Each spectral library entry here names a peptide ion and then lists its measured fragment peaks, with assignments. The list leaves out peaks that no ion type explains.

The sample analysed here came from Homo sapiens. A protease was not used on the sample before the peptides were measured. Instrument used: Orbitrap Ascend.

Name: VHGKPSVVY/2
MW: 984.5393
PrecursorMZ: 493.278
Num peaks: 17
110.071 33 Imm-H
136.076 18 Imm-Y
182.081 27 y1
209.140 12 a2
237.135 56 b2
281.150 16 y2
383.230 8 internal PSVV
564.305 9 y5
606.337 7 b6
677.410 67 a7
687.398 41 b7-18
705.406 75 b7
749.421 58 y7
776.478 100 a8
786.462 25 b8-18
804.470 52 b8
886.478 71 y8
Assignment confidence: 0.99